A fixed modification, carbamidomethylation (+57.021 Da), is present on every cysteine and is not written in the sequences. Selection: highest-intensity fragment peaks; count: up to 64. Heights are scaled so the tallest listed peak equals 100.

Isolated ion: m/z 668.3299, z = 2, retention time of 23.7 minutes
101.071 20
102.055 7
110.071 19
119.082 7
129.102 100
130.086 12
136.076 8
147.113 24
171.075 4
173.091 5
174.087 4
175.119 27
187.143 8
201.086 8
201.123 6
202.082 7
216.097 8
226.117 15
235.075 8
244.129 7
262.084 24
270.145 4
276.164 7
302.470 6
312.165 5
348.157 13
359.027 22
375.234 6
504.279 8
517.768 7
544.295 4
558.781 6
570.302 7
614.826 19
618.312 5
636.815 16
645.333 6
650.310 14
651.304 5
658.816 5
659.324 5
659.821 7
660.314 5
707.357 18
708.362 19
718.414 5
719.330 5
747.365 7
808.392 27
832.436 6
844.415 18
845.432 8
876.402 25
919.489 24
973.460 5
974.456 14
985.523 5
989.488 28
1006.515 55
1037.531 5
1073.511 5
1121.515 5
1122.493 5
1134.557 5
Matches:
1. NSQSSNTLEVTR | 0.99
PTMs: none
Molecular formula: C52H90N18O23
Mass error: +2.0 ppm
Share of listed intensity explained: 28%
Cleavages seen: 8 of 11
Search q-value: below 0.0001
Species: Nasonia vitripennis
Order not fixed by the main ion series: N1-S2, S5-N6, T7-L8
Matched peaks: imm(Q) (101.07) | imm(E) (102.06) | a2 (174.09) | y1 (175.12) | b2 (202.08) | y2 (276.16) | y3 (375.23) | y4 (504.28) | y10-H2O++ (558.78) | prec-H2O++ (659.32) | prec-NH3++ (659.82) | y6 (718.41) | y8 (919.49) | y9-NH3 (989.49) | y9 (1006.52) | y10 (1134.56)

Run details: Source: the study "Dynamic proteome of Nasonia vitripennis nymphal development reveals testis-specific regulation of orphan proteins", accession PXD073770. Sample source (organism): Nasonia vitripennis. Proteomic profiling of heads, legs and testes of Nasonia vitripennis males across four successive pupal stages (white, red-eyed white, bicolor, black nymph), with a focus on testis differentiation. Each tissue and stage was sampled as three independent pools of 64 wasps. Enzymatic digestion was performed using trypsin. Instrument: Q Exactive HF.